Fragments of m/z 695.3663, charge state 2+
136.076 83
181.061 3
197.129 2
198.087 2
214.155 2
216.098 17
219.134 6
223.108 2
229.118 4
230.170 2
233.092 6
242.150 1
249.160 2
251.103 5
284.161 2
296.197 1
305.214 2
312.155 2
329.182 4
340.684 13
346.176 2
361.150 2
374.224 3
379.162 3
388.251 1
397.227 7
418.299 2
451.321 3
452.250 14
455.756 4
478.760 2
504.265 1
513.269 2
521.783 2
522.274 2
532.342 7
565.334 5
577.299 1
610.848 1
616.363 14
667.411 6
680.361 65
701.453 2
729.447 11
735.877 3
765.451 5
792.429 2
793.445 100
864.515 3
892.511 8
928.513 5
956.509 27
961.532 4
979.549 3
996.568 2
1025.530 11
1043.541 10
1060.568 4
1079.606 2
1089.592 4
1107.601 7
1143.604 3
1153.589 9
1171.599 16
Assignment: [TMTpro]-M[Oxidation]LDLYSQIS
Posterior probability: 99%
Modifications: a TMTpro tag on the N-terminus and oxidation on M1; Molecular formula: C55[13C]7H101N11[15N]2O20S; Intensity explained: 82%; Cleavages seen: 7 of 8; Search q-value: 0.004; Protein match: 4-aminobutyrate aminotransferase, mitochondrial (Abat, P61922); Organism: Mus musculus; Order not shown by the fragments: I8-S9
Ion assignments: 136.076 (immonium Y) | 198.087 (internal SQ-H2O) | 214.155 (internal QI-CO) | 216.098 (internal SQ) | 219.134 (y2) | 223.108 (internal YS-CO) | 229.118 (internal LD) | 233.092 (internal YS-H2O) | 242.150 (internal QI) | 251.103 (internal YS) | 305.214 (intact tag) | 329.182 (y3-H2O) | 361.150 (internal YSQ-H2O) | 379.162 (internal YSQ) | 452.250 (b1) | 565.334 (b2) | 616.363 (b3-CH4SO) | 680.361 (b3) | 729.447 (b4-CH4SO) | 765.451 (a4) | 793.445 (b4) | 892.511 (b5-CH4SO) | 928.513 (a5) | 956.509 (b5) | 979.549 (b6-CH4SO) | 1025.530 (b6-H2O) | 1043.541 (b6) | 1107.601 (b7-CH4SO) | 1143.604 (a7) | 1153.589 (b7-H2O) | 1171.599 (b7)

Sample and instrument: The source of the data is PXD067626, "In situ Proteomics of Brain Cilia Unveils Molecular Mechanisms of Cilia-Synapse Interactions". The sample under study is from Mus musculus. Recorded for this sample: extract: streptavidin-enriched biotinylated proteins; fraction: fraction 7. Proteins were digested with trypsin. Fragmented using HCD.